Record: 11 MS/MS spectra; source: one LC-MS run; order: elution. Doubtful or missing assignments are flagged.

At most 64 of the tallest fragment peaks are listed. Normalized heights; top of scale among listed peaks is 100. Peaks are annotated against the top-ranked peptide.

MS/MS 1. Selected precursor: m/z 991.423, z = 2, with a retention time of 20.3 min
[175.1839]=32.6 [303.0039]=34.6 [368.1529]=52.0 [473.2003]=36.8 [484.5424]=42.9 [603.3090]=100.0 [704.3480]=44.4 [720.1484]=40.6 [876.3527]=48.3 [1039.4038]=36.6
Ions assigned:
603.31 → y6
704.35 → y7 +T
368.15 → b3 +TEH
Proposed peptides:
1. TEHMSSSSENTSTPSSNAK (prob. 60%)

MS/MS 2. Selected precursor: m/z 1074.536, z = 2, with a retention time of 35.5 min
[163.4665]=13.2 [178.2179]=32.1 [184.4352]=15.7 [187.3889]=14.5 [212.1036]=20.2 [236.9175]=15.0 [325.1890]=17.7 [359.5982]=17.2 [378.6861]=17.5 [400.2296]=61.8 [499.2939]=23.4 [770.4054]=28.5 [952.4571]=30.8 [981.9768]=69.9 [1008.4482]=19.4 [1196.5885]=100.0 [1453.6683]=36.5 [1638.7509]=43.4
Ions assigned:
400.23 → y3 +PQR
499.29 → y4 +V
770.41 → y7 +AAE
1196.59 → y11
1453.67 → y13 +EQ
1638.75 → y15 +GQ
981.98 → y18^2+ +PNI
952.46 → b9
Proposed peptides:
1. GKPNIGQEQPVDDAAEVPQR (prob. 90%)
Monoisotopic mass: 2147.0607 Da

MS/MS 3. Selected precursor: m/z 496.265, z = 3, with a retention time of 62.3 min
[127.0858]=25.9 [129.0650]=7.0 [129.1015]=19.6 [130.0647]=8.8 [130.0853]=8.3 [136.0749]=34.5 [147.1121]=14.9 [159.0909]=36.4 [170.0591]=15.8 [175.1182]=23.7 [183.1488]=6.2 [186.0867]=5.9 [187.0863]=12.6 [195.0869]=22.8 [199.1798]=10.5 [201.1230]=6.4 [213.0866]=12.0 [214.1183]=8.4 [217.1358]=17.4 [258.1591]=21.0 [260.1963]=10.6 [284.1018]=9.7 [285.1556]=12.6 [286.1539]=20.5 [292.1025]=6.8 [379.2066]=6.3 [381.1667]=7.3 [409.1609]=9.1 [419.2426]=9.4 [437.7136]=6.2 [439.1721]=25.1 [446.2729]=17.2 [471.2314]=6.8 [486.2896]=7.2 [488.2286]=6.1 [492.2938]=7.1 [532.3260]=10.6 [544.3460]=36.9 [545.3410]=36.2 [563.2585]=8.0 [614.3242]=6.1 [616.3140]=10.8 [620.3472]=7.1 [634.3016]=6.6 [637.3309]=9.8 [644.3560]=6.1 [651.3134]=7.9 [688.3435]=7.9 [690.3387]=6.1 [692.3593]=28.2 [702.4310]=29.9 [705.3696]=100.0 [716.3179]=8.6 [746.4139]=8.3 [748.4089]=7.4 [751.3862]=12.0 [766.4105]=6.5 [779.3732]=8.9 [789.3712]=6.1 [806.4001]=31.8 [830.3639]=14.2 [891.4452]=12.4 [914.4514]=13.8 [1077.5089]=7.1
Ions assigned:
147.11 → y1 +K
260.20 → y2 +L
544.35 → y5 +GNI
471.23 → b4
716.32 → b6 +MN
830.36 → b7 +N
129.10 → y1-18
130.09 → y1-17
136.07 → Y immonium
Proposed peptides:
1. YVHAMNNLGNILK (prob. 90%)
Monoisotopic mass: 1485.7762 Da
Likely co-fragmented peptide: VWC[+57.0215]VASLR, 2+, precursor 495.76. Ions: y1 175.12, b2 286.15, y4 446.27, y5 545.34, y6 705.37, y7 891.45

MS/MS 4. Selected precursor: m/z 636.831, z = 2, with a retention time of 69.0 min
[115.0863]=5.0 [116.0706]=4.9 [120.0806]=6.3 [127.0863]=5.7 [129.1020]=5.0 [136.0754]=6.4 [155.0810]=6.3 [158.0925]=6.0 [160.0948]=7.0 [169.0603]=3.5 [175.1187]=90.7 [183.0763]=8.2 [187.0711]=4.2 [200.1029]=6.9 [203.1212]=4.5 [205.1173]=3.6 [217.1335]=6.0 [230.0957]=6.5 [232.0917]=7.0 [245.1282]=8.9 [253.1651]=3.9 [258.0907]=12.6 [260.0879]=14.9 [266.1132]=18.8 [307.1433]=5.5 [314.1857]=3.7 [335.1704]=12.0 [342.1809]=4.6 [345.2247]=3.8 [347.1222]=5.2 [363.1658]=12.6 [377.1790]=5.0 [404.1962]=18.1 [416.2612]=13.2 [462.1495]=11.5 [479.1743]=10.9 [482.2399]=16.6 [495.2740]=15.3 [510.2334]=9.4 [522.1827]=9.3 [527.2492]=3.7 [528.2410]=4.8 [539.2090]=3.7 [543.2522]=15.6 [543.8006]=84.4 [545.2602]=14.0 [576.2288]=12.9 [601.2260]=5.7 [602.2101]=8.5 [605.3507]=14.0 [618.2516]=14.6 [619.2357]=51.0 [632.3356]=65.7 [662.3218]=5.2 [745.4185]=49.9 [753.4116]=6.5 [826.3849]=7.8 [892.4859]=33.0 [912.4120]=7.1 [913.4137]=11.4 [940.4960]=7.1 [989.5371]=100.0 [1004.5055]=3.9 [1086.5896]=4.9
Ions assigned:
175.12 → y1 +R
345.22 → y3 +AV
416.26 → y4 +A
632.34 → y6 +SE
745.42 → y7 +I
892.49 → y8 +F
989.54 → y9 +P
495.27 → y9^2+
1086.59 → y10 +P
543.80 → y10^2+
187.07 → b2 +EG
528.24 → b5 +PPF
158.09 → y1-17
169.06 → b2-18
266.11 → b3-18
363.17 → b4-18
510.23 → b5-18
127.09 → internal GP-28
155.08 → internal GP
217.13 → internal PF-28
245.13 → internal PF
342.18 → internal PPF
120.08 → F immonium
Proposed peptides:
1. EGPPFISEAAVR (prob. 99%)
Monoisotopic mass: 1271.6510 Da

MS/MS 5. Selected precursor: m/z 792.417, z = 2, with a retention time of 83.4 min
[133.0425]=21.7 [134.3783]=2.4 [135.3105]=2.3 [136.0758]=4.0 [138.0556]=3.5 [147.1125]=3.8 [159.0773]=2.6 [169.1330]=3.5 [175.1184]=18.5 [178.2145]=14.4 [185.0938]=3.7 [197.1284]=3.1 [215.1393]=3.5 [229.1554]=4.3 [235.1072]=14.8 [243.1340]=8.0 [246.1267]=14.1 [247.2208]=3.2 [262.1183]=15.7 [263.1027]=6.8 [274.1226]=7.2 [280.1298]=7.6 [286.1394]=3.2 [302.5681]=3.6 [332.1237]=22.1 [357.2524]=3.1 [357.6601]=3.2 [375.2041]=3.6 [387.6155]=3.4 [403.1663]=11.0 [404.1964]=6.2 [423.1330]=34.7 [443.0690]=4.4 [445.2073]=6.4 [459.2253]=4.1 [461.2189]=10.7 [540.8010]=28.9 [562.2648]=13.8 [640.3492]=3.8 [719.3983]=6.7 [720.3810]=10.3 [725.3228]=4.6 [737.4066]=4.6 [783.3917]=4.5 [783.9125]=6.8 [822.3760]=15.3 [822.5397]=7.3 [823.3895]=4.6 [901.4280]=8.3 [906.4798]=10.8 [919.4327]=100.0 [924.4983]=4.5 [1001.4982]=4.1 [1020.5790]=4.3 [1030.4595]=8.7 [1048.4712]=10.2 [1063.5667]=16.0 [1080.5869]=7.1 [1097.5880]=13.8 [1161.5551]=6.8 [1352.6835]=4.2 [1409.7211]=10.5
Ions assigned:
175.12 → y1 +R
640.35 → y5
737.41 → y6 +P
1080.59 → y9 +PVF
540.80 → y9^2+
262.12 → b3 +GGF
375.20 → b4 +L
1409.72 → b13
719.40 → y6-18
720.38 → y6-17
1063.57 → y9-17
783.91 → precursor-17^2+
Proposed peptides:
1. GGFLEPVFPPRPDR (prob. 90%)
Monoisotopic mass: 1582.8256 Da

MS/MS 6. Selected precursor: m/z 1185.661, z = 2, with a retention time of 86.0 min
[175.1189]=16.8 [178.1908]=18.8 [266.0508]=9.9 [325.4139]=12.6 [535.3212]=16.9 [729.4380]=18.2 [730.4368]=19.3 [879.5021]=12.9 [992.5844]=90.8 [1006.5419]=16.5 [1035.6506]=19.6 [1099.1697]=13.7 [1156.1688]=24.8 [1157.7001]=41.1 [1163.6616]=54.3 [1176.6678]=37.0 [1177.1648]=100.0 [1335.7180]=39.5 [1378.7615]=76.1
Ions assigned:
175.12 → y1 +R
879.50 → y7
992.58 → y8 +L
1335.72 → y11 +PMD
1035.65 → b9
1378.76 → b12 +PMD
1006.54 → b17^2+
1176.67 → precursor-18^2+
1177.16 → precursor-17^2+
Proposed peptides:
1. TLLISTLHRPMDLHVFHALR (prob. 90%)
Monoisotopic mass: 2369.3154 Da

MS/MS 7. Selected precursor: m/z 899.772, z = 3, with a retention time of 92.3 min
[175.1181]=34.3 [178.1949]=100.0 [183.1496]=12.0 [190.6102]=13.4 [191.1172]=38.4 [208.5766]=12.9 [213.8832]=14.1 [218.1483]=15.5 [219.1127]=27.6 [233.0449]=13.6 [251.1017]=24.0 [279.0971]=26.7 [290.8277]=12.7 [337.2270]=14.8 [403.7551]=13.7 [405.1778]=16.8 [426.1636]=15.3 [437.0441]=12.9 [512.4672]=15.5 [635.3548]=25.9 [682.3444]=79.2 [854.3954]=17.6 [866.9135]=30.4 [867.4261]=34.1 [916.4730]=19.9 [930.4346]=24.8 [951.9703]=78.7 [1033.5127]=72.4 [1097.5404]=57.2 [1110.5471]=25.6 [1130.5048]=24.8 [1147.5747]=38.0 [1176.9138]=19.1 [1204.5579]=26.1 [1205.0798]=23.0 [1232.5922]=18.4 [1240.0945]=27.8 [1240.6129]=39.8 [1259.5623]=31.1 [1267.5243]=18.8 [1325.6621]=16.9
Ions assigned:
175.12 → y1 +R
635.35 → y5
1232.59 → y10
866.91 → y15^2+
916.47 → y16^2+ +V
951.97 → y17^2+ +A
1033.51 → y18^2+ +Y
1097.54 → y19^2+ +Q
1240.09 → y22^2+ +ADV
219.11 → b2 +AF
405.18 → b4 +AD
191.12 → a2
Proposed peptides:
1. AFADVQYAVSVASRPC[+57.0215]NPEPSLYR (prob. 90%)
Monoisotopic mass: 2696.3017 Da
Likely co-fragmented peptide: DYFLEFEGDPHC[+57.0215]LR, 2+, precursor 899.40. Ions: b2 279.10, b3 426.16, y5 682.34, y7 854.40, y9 1130.50

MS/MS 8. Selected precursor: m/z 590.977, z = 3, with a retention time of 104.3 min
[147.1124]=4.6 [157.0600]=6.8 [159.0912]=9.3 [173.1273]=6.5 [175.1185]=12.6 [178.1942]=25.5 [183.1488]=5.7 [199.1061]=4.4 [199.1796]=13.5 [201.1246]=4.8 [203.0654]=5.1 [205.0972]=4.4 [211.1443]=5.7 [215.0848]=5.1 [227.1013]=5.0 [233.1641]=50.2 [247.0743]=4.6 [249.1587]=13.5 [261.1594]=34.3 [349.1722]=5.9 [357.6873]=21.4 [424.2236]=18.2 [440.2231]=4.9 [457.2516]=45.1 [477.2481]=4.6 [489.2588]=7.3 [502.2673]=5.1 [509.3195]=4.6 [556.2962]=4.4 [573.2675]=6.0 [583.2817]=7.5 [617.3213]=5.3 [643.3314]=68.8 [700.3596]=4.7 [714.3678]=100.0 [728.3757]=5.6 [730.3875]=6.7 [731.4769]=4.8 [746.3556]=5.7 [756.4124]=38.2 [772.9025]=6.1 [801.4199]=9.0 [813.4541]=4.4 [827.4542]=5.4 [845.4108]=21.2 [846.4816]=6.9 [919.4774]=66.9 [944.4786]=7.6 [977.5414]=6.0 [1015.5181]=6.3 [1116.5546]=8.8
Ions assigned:
175.12 → y1 +R
489.26 → y3 +WQ
617.32 → y4 +Q
714.37 → y5 +P
357.69 → y5^2+
845.41 → y6 +M
944.48 → y7 +V
1015.52 → y8 +A
1116.55 → y9 +T
756.41 → b7
827.45 → b8 +A
349.17 → y5-17^2+
199.18 → a2
159.09 → W immonium
Proposed peptides:
1. LIEAVETAVMPQWQR (prob. 99%)
Monoisotopic mass: 1769.9134 Da

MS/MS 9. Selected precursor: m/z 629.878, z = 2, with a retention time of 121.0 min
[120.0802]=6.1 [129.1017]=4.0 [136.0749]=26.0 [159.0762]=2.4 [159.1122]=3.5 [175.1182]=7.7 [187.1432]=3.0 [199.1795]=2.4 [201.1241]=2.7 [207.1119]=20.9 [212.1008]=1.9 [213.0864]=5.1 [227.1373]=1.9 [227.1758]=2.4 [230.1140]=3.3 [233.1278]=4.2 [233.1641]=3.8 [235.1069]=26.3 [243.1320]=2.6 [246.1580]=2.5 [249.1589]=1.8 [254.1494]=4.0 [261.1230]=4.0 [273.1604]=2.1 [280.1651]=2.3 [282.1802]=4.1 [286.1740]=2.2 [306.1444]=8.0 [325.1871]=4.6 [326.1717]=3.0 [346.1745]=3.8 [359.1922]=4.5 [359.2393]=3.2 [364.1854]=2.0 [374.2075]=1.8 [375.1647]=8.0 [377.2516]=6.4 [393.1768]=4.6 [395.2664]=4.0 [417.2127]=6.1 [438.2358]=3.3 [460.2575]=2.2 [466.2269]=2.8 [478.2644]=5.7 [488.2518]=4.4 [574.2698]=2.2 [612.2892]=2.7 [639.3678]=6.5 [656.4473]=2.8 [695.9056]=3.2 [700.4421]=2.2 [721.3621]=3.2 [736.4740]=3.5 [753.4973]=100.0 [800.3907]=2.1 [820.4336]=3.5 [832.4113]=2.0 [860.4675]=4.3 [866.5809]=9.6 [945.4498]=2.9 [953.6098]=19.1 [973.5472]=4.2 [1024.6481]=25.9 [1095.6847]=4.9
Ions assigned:
175.12 → y1 +R
246.16 → y2 +A
359.24 → y3 +L
656.45 → y6 +ALL
753.50 → y7 +P
377.25 → y7^2+
866.58 → y8 +L
953.61 → y9 +S
1024.65 → y10 +A
1095.68 → y11 +A
235.11 → b2 +YA
306.14 → b3 +A
393.18 → b4 +S
736.47 → y7-17
375.16 → b4-18
488.25 → b5-18
207.11 → a2
159.08 → internal AS
199.18 → internal LL-28
201.12 → internal SL
212.10 → internal AAS-18
227.18 → internal LL
230.11 → internal AAS
282.18 → internal LPA
395.27 → internal LPAL
136.07 → Y immonium
Proposed peptides:
1. YAASLPALLLAR (prob. 99%)
Monoisotopic mass: 1257.7445 Da

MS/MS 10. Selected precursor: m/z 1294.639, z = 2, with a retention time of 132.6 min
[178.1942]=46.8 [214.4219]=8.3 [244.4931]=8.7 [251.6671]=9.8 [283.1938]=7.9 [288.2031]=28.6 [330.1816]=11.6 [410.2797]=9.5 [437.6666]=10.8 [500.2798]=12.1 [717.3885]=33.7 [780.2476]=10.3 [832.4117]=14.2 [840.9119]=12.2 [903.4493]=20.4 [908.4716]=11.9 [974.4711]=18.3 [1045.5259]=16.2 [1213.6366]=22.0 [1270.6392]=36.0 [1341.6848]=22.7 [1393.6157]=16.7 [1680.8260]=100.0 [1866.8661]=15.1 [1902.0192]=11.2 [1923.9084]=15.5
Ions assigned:
288.20 → y2 +LR
717.39 → y7
832.41 → y8 +D
903.45 → y9 +A
974.47 → y10 +A
1045.53 → y11 +A
1270.64 → y14 +GPA
1341.68 → y15 +A
1680.83 → y20
840.91 → y20^2+
1866.87 → y22 +GE
1923.91 → y23 +G
330.18 → b3-18
Proposed peptides:
1. FSLFGLGGEPGGGAAGPAAAADGGTVDLR (prob. 90%)
Monoisotopic mass: 2587.2667 Da

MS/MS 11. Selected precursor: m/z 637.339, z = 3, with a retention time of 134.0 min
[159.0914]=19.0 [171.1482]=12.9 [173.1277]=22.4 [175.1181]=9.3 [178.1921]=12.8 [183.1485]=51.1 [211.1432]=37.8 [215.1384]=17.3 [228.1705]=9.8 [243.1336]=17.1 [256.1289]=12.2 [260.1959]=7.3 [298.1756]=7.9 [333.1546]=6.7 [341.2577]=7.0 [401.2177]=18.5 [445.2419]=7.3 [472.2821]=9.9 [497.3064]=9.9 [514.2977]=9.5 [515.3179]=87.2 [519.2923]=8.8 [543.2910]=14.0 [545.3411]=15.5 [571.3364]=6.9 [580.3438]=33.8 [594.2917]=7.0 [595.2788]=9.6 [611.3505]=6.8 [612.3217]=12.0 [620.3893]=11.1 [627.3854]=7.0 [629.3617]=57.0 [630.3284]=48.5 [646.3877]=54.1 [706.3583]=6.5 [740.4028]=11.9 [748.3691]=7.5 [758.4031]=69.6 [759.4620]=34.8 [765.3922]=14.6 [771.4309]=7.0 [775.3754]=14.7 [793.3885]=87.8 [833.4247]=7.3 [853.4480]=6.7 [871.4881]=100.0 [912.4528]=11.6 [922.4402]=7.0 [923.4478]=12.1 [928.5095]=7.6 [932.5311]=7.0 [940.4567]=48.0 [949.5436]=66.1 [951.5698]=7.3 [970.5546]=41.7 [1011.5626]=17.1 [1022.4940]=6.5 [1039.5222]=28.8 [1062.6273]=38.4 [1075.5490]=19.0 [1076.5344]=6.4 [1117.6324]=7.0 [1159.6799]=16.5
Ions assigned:
260.20 → y2 +IK
515.32 → y5 +PGT
629.36 → y6 +N
758.40 → y7 +E
871.49 → y8 +L
970.55 → y9 +V
1117.63 → y10 +F
298.18 → b3 +SPL
445.24 → b4 +F
630.33 → b6 +GQ
793.39 → b7 +Y
940.46 → b8 +F
1039.52 → b9 +V
497.31 → y5-18
611.35 → y6-18
775.38 → b7-18
922.44 → b8-18
1022.49 → b9-17
765.39 → a7
183.15 → internal PL-28
211.14 → internal PL
215.14 → internal TI
243.13 → internal LE
256.13 → internal PGT
333.15 → internal FGQ
543.29 → internal PLFGQ
706.36 → internal PLFGQY
Proposed peptides:
1. SPLFGQYFVLENPGTIK (prob. 99%)
Monoisotopic mass: 1908.9985 Da

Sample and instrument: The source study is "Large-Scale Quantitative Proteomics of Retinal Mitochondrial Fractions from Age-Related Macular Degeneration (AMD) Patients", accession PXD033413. In terms of species, the sample is from Homo sapiens. Sample conditions: material: retinal pigment epithelium, organelle-enriched fraction; clinical group: no AMD (Minnesota Grading System stage 1). For digestion, trypsin was used. The instrument used was Orbitrap Fusion Lumos.